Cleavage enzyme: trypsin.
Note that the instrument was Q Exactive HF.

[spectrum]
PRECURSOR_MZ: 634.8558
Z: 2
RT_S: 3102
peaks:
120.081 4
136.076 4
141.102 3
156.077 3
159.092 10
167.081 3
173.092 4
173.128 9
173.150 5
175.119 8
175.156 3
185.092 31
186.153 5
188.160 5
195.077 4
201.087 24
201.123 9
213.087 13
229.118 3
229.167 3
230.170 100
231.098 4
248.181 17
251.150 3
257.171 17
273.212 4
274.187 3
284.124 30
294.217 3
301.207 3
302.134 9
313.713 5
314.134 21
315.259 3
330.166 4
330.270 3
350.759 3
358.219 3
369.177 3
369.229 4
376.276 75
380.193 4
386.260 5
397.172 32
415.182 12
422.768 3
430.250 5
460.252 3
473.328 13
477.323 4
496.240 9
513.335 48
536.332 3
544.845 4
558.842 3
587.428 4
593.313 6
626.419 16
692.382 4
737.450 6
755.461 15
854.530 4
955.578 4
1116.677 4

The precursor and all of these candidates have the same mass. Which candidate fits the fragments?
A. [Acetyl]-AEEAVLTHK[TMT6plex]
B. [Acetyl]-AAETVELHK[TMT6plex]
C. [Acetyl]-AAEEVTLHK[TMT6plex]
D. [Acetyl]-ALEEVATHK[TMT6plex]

Option B.

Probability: 99%
Peak labels: 376.276 = y1, 513.335 = y2, 626.419 = y3, 755.461 = y4, 854.530 = y5, 955.578 = y6, 185.092 = b2, 314.134 = b3, 415.182 = b4, 737.450 = y4-H2O, 369.229 = y4-H2O^2, 167.081 = b2-H2O, 397.172 = b4-H2O, 496.240 = b5-H2O, 173.092 = internal-AE-CO, 173.128 = internal-TV-CO, 201.087 = internal-AE, 201.123 = internal-TV, 213.087 = internal-ET-H2O, 229.118 = internal-VE, 231.098 = internal-ET, 251.150 = internal-LH, 284.124 = internal-AET-H2O, 302.134 = internal-AET, 330.166 = internal-ETV, 380.193 = internal-ELH, 230.170 = tag ion